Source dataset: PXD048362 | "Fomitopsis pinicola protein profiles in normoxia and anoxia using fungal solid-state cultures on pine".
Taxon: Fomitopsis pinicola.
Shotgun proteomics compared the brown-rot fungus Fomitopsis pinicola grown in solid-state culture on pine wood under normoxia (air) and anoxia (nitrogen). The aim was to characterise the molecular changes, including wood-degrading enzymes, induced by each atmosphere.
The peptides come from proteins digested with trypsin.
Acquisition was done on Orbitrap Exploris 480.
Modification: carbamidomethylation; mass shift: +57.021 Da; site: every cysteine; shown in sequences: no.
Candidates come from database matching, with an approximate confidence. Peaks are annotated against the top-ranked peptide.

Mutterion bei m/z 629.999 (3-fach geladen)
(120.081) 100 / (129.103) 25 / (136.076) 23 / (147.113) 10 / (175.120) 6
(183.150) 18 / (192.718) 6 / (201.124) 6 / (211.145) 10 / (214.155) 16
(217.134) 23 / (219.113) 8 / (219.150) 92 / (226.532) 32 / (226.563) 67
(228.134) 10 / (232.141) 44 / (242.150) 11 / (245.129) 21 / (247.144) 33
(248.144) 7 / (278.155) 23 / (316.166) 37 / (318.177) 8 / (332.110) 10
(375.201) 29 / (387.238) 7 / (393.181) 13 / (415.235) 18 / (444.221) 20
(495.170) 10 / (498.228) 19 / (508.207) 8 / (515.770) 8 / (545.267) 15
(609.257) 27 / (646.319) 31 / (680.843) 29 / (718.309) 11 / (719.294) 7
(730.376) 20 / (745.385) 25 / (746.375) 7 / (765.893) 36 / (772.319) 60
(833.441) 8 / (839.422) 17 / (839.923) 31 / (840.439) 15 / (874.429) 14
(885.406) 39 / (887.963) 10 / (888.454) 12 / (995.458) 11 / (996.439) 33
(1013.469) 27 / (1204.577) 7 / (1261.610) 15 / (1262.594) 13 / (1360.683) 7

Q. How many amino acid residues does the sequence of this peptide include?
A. Residue count: 18.

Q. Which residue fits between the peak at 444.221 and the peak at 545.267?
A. Measured gap 101.046 versus residue mass 101.048: a match to threonine (T).

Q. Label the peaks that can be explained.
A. 175.120 [y1], 232.141 [y2], 444.221 [y4], 545.267 [y5], 646.319 [y6], 745.385 [y7], 874.429 [y8], 1204.577 [y11], 1261.610 [y12], 1360.683 [y13], 680.843 [y13 2+], 730.376 [y14 2+], 765.893 [y15 2+], 839.422 [y16 2+], 887.963 [y17 2+], 211.145 [b2], 183.150 [a2], 316.166 [int PFA], 415.235 [int PFAV], 120.081 [imm F], 839.923 [y16 2+ 13C]

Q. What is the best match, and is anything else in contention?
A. IPFAVVGSDKEVTTPDGR
Certainty: 0.99
Lower-ranked matches: none in contention

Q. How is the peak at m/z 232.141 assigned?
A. What appears at m/z 232.141 is y2, namely the last 2 residues (GR), charge 1+.

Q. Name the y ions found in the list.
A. y1, y2, y4, y5, y6, y7, y8, y11, y12, y13, y14, y15, y16 and y17.

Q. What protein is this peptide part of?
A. Septin-type G domain-containing protein (FOMPIDRAFT_1022136, S8FS06, Fomitopsis schrenkii), residues 266 to 283.